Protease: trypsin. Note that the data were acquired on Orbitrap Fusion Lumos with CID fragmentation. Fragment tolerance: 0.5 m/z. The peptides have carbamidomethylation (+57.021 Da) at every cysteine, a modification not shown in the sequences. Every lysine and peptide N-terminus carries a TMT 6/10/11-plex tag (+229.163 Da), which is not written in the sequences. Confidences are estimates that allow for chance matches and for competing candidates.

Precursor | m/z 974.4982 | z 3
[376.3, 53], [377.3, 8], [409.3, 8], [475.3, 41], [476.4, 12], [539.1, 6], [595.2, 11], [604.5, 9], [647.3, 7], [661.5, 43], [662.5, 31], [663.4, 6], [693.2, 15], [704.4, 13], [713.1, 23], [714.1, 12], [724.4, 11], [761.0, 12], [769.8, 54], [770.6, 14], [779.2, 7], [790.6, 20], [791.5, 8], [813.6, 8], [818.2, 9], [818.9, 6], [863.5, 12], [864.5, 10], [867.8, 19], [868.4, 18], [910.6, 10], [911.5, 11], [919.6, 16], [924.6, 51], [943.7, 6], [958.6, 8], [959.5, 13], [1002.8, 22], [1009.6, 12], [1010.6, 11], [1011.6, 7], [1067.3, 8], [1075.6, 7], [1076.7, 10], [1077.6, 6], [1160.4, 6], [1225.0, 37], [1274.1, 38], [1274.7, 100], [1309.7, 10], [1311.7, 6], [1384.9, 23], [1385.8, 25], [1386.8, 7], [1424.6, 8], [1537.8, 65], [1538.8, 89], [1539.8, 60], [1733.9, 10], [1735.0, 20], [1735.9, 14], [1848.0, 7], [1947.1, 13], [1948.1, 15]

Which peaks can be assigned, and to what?
1537.8	b13
769.8	b13 2+
376.3	y1
661.5	y4
475.3	y2
1274.1	b23 2+
1225.0	y21 2+
1385.8	y11 13C
1384.9	y11
713.1	b12 2+
790.6	y5
867.8	b15 2+
919.6	y6
693.2	y11 2+
959.5	y7-NH3
863.5	b7
476.4	y2 13C
595.2	y9 2+
1733.9	b15
1309.7	b11
818.2	b14 2+
604.5	y3
791.5	y5 13C
1424.6	b12
958.6	y7-H2O
377.3	y1 13C
1075.6	y8

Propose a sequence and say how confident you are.
VGSSSSESCAQDLPVLVGEEGEVK (firm)

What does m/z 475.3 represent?
The peak at m/z 475.3 is assigned to y2, which represents the last 2 residues (VK), charge 1+.

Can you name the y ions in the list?
y1, y2, y3, y4, y5, y6, y8, y9, y11 and y21.

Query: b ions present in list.
b7, b11, b12, b13, b14, b15 and b23.